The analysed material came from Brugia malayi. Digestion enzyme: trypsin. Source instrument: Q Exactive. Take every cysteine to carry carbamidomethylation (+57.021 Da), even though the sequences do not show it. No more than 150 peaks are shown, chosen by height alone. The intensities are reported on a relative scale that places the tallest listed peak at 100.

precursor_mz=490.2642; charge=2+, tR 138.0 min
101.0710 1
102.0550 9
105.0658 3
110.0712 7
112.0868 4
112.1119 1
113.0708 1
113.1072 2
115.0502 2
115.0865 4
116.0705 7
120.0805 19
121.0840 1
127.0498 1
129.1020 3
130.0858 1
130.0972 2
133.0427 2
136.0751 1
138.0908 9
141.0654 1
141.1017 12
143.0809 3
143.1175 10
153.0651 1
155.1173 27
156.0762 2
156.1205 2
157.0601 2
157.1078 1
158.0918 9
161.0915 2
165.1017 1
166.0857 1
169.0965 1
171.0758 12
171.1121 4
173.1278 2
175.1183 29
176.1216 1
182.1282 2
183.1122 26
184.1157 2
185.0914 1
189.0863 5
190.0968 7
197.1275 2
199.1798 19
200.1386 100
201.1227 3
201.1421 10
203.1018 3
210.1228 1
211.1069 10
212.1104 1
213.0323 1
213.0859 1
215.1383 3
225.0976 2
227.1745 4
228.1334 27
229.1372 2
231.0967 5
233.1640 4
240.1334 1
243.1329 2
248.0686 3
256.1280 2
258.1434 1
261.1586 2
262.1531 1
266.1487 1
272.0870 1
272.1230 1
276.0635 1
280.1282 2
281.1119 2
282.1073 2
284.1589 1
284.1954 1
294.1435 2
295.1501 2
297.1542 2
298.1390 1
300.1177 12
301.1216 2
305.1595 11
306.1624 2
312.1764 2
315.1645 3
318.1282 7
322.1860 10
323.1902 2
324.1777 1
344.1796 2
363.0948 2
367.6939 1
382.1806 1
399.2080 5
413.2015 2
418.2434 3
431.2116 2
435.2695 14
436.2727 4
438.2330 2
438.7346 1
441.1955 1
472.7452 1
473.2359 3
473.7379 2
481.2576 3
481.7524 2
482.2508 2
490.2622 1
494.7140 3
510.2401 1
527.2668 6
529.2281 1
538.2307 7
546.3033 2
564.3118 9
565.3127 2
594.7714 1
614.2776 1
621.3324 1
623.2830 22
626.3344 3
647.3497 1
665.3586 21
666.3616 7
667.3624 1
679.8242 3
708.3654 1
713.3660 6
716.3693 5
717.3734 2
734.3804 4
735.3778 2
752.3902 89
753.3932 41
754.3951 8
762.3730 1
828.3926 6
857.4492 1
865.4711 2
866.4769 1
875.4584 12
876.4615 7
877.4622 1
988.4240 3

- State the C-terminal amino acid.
  The residue is arginine (R).

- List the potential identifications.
  NLSTELFR (99%)

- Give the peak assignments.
  a2 at 200.1386 | y6 at 752.3902 | y6 isotope at 753.3932 | y1 at 175.1183 | b2 at 228.1334 | int LS-H2O at 183.1122 | y5 at 665.3586 | imm. F at 120.0805 | y3 at 435.2695 | int ST-H2O at 171.0758 | int STE-H2O at 300.1177 | y2-NH3 at 305.1595 | y2 at 322.1860 | b2-NH3 at 211.1069 | a2 isotope at 201.1421 | y1-NH3 at 158.0918 | y4 at 564.3118 | imm. E at 102.0550 | y6 2nd isotope at 754.3951 | y5 isotope at 666.3616 | int STE at 318.1282 | int TE at 231.0967 | int ST at 189.0863 | int LF-CO at 233.1640 | y3 isotope at 436.2727 | y6-H2O at 734.3804 | imm. R-NH3 at 112.0868 | int EL-CO at 215.1383 | precursor-H2O²⁺ at 481.2576 | y3-NH3 at 418.2434 | int LS at 201.1227 | int TE-CO at 203.1018 | b3 at 315.1645 | y4 isotope at 565.3127 | int ST-CO at 161.0915 | b2 isotope at 229.1372 | y7 at 865.4711 | int LF at 261.1586 | y4-H2O at 546.3033 | int LSTE at 431.2116 | precursor-NH3²⁺ at 481.7524 | int EL at 243.1329 | y6-H2O isotope at 735.3778 | b3-H2O at 297.1542 | int STE-H2O isotope at 301.1216 | int LS-H2O isotope at 184.1157 | y2-NH3 isotope at 306.1624 | int TEL at 344.1796 | int LS-CO at 173.1278 | y2 isotope at 323.1902 | precursor-NH3²⁺ isotope at 482.2508 | int TE-H2O at 213.0859 | imm. F isotope at 121.0840 | y5 2nd isotope at 667.3624 | y7 isotope at 866.4769 | b3-NH3 at 298.1390 | b2-H2O at 210.1228 | y1-H2O at 157.1078 | y6-H2O²⁺ at 367.6939 | b2-NH3 isotope at 212.1104 | y5-H2O at 647.3497 | y1 isotope at 176.1216 | y5-H2O²⁺ at 324.1777 | precursor²⁺ at 490.2622
Looks chimeric with: LIGLSCDSVQSHR [z=3] - b2 at 227.1745 | b3 at 284.1954 | y2 at 312.1764 | y3 at 399.2080 | y4 at 527.2668 | y5 at 626.3344 | y6 at 713.3660 | y7 at 828.3926 | y8 at 988.4240